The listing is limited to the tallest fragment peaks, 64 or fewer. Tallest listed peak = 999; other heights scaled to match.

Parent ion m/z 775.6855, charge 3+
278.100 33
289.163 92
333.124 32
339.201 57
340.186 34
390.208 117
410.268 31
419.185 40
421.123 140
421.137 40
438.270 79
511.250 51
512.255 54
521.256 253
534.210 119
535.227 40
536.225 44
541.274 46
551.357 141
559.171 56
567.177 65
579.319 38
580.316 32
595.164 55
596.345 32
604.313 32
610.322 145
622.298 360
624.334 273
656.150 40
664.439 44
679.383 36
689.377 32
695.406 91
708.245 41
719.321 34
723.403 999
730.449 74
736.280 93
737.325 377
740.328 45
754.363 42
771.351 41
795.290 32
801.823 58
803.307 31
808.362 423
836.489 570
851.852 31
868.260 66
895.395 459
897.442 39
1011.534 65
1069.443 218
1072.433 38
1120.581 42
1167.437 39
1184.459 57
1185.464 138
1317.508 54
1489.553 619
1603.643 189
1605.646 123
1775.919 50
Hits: {"IGDPQLVIC(+71.04)MDC(+71.04)SADTMTNR": "high, 99%"}
Formula: C93H157N27O34S4
Theoretical neutral mass: 2324.0269 Da
Cleavages seen: 13 of 19
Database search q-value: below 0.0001
Source protein: Adenylate kinase isoenzyme 5 (AK5, Q9Y6K8)
Order taken from the database: I1-Q5, C9-M10, N19-R20
Assigned peaks:
289.163 → y2
390.208 → y3
521.256 → y4
622.298 → y5
737.325 → y6
808.362 → y7
895.395 → y8
1069.443 → y9
535.227 → y9²⁺
1184.459 → y10
1489.553 → y12
801.823 → y13²⁺
511.250 → b5
624.334 → b6
723.403 → b7
836.489 → b8
719.321 → y6-H2O
1167.437 → y10-NH3
736.280 → y12-H2O²⁺
695.406 → a7
333.124 → int(C(+71.04)SA)
339.201 → int(PQL)
421.123 → int(C(+71.04)MD)
438.270 → int(PQLV)
551.357 → int(PQLVI)
595.164 → int(C(+71.04)MDC(+71.04))

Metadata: Origin (species): Homo sapiens. Sample conditions: material: cerebral cortex; clinical group: chronic traumatic encephalopathy; extract: sarkosyl-insoluble fraction. The proteins were cleaved with trypsin. MS/MS acquired on timsTOF Pro.